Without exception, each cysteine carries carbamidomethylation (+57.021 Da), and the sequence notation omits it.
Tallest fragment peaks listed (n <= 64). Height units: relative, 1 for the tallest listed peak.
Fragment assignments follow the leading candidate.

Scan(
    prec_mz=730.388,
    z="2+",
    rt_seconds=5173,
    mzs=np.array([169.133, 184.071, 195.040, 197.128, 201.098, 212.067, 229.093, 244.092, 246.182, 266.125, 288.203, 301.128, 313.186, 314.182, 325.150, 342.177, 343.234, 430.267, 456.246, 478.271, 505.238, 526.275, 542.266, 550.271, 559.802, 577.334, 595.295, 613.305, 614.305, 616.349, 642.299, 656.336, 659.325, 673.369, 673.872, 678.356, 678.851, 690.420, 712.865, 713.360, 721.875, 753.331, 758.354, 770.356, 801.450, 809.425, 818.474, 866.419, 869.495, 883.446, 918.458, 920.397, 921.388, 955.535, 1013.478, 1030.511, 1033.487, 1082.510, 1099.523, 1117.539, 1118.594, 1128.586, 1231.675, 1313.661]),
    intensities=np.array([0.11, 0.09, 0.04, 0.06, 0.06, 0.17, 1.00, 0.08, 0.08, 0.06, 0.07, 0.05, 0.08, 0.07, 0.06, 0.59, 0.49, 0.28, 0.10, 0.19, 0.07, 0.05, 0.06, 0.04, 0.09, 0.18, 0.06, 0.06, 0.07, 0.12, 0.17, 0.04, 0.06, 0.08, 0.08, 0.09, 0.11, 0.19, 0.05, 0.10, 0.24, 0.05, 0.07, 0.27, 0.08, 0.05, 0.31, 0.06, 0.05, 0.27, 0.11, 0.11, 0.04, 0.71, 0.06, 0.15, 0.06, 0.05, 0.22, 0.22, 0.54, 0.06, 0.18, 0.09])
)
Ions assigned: 229.093 b2, 955.535 y8, 342.177 b3, 1118.594 y9, 343.234 y3, 818.474 y7, 430.267 y4, 770.356 b6, 883.446 b7, 721.875 precursor-NH3 2+, 1099.523 b9-H2O, 1117.539 b9, 690.420 y6, 478.271 y8 2+, 577.334 y5, 1231.675 y10, 212.067 b2-NH3, 642.299 b5, 1030.511 b8, 616.349 y10 2+, 169.133 internal PV-CO, 559.802 y9 2+, 1313.661 b11, 246.182 y2, 673.872 y11 2+ isotope, 801.450 y7-NH3, 673.369 y11 2+, 314.182 a3, 505.238 b4, 614.305 a5, 197.128 internal PV, 325.150 b3-NH3, 266.125 internal HQ, 866.419 b7-NH3, 201.098 a2, 1013.478 b8-NH3, 753.331 b6-NH3, 526.275 internal HQIF, 301.128 internal YH, 550.271 b9-H2O 2+
Rank 1: NNLYHQIFSPVK (confident, 99%)
Mods: none
Chemical formula: C68H102N18O18
Calculated mass: 1458.7619 Da
Matched intensity: 82%
Bond coverage: 11 of 11
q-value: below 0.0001
Residues whose order the peaks leave open: none

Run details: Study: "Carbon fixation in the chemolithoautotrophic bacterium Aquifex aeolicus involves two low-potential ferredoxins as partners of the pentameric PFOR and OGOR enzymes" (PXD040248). Taxon: Aquifex aeolicus. The sample: strain: VF5; material: cells; medium: SME mineral medium with H2/CO2 and thiosulfate; time: late exponential phase; extract: soluble fraction. Cleaved with trypsin. Acquired on Q Exactive with HCD.